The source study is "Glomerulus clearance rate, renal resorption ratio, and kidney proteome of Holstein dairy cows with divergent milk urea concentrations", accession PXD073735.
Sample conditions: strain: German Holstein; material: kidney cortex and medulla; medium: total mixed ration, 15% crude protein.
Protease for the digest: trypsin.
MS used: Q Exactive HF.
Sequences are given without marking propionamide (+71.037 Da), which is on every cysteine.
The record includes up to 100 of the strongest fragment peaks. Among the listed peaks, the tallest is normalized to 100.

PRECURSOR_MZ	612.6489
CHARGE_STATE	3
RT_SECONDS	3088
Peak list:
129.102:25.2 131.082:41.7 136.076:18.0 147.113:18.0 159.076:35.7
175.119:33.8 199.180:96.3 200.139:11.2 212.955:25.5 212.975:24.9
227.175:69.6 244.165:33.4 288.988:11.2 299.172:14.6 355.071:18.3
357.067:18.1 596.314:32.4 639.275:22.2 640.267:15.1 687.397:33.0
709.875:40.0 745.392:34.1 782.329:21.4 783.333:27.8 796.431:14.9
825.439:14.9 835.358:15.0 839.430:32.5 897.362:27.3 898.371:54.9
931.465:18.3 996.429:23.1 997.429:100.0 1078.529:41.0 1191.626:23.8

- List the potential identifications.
  ASSTANLIFEDCRIPK
Probability: 99%

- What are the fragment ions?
  147.113  y1
244.165  y2
687.397  y5
931.465  y7
1078.529  y8
1191.626  y9
596.314  y9(2+)
709.875  y11(2+)
745.392  y12(2+)
839.430  y14(2+)
159.076  b2
129.102  y1-18
131.082  a2
299.172  ANL internal

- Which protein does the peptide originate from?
  Short-chain specific acyl-CoA dehydrogenase, mitochondrial (ACADS, A0AAA9SUD1), residues 241 to 256.

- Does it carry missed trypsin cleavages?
  Yes: after R13 (1 in all).